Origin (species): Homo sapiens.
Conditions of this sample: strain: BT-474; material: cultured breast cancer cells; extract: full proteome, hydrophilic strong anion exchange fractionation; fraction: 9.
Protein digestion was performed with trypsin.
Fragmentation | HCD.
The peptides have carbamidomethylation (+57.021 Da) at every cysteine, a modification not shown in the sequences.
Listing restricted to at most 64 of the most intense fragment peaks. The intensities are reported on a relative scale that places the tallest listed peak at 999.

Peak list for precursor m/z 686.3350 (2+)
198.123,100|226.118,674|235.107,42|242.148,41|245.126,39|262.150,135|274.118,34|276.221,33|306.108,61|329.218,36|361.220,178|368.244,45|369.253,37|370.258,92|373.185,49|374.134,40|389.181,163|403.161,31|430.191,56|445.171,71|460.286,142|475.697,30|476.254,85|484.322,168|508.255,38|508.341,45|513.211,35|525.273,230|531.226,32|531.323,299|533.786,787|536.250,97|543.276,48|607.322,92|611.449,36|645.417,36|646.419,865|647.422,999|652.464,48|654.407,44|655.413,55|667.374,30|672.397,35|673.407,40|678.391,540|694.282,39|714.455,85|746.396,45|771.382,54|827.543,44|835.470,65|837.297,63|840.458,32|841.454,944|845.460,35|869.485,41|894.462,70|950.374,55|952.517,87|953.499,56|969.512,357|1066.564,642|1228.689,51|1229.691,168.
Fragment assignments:
mz,ion
841.454,y7
533.786,y9(2+)
226.118,internal-PQ
1066.564,y9
678.391,y6
969.512,y8
531.323,y5
525.273,y9-NH3(2+)
361.220,y3
389.181,internal-PQY
460.286,y4
262.150,y2
198.123,internal-PQ-CO
536.250,internal-FPQY
607.322,y10(2+)
476.254,y8-H2O(2+)
306.108,b2
373.185,internal-FPQ
245.126,y2-NH3
694.282,b5
513.211,b4-H2O
403.161,b3
Proposed peptide: (carb)-DFPQYFAVVSR (high, 99%)
Calculated mass: 1370.6619 Da
Intensity explained: 59%
Neutral mass: 1370.655 Da